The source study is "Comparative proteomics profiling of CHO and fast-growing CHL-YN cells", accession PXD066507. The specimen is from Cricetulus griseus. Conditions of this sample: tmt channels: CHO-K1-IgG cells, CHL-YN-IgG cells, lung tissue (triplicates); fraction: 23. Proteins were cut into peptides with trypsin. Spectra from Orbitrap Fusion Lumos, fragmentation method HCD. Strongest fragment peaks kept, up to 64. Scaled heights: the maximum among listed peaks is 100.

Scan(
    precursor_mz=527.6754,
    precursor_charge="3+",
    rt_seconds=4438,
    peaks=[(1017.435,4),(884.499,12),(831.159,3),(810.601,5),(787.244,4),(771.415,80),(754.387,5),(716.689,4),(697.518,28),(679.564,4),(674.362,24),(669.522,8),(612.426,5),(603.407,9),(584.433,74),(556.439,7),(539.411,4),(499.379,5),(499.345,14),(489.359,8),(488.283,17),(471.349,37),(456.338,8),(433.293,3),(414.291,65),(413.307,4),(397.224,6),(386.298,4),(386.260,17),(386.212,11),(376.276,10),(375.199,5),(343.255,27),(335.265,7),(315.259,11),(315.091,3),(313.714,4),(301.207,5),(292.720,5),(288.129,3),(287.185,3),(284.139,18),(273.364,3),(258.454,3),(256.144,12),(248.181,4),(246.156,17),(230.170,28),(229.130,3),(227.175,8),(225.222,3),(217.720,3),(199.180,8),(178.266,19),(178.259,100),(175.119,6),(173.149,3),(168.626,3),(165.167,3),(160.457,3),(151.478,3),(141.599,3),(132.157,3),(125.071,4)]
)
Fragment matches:
y1+ +R 175.119
y2+ +A 246.156
y3+ +E 375.199
y4+ +L 488.283
y5+ +W 674.362
y6+ +P 771.415
y6++ 386.212
y7+ +L 884.499
b2+ +LK[TMT6plex] 471.349
b3+ +L 584.433
b3++ 292.720
b4+ +L 697.518
b5+ +L 810.601
y2-NH3+ 229.130
y6-NH3+ 754.387
b2-H2O++ 227.175
a3+ 556.439
a4+ 669.522
int PW-CO 256.144
int PW 284.139
int LPW 397.224
intact tag 230.170
Rank 1: LK[TMT6plex]LLLPWLEAR
Assignment confidence: very strong
Could also be: -
Modified residues: a TMT 6/10/11-plex tag on K2
Mass error: +1.7 ppm
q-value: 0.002
Stretches of unproven order: L1-K2